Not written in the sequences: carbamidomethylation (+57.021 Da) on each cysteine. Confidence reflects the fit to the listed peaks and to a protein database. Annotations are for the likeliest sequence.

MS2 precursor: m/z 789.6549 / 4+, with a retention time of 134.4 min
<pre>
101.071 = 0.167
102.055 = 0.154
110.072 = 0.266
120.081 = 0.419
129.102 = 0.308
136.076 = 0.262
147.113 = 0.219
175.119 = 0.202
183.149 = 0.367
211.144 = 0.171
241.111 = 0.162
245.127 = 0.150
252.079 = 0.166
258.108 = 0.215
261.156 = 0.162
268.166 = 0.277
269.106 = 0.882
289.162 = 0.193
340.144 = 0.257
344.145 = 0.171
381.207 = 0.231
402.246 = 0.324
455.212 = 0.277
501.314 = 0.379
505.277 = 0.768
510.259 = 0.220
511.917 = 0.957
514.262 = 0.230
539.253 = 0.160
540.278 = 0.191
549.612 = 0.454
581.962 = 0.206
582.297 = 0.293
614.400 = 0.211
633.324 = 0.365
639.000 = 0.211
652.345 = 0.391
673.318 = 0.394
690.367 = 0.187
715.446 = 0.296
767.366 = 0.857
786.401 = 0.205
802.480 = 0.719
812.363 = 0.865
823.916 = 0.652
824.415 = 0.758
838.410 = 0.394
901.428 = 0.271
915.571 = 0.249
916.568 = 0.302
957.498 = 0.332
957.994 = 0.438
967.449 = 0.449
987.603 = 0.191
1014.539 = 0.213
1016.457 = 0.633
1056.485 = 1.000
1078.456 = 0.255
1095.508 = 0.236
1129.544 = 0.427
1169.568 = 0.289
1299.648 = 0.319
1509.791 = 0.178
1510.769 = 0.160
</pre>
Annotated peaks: y1 147.113 | y4 510.259 | y5 673.318 | y6 786.401 | y7 901.428 | y8 1016.457 | y9 1129.544 | y11 1299.648 | y13 1509.791 | b2 269.106 | b3 340.144 | b14++ 767.366 | b14+++ 511.917 | b15++ 823.916 | b15+++ 549.612 | b16+++ 581.962 | b18++ 957.498 | y1-H2O 129.102 | a2 241.111 | int(PLG) 268.166 | int(LDD) 344.145 | Imm-Q 101.071 | Imm-E 102.055 | Imm-H 110.072 | Imm-F 120.081 | Imm-Y 136.076 | b16+++ M+1 582.297 | b15++ M+1 824.415 | b18++ M+1 957.994
Leading candidate: MHAAYIRPGGVHQDLPLGLLDDIYEFSK (high)
Mods: none | Formula: C144H219N37O41S | Bonds covered: 14 of 27 | Protein: NADH dehydrogenase [ubiquinone] iron-sulfur protein 2, mitochondrial (Ndufs2, Q91WD5) | Stretches of unproven order: M1-H2, A4-D14, E25-S27
Probably mixed in: KPLVIIAEDVDGEALSTLVLNR, charge 3, m/z 789.12; its peaks: y1 175.119 | y2 289.162 | y3 402.246 | y4 501.314 | y5 614.400 | y6 715.446 | y7 802.480

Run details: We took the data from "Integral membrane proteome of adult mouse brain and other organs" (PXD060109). The sample derives from Mus musculus. Sample details: genotype: wild type; material: kidney; extract: integral membrane fraction (carbonate-extracted); time: adult. Protease used: trypsin.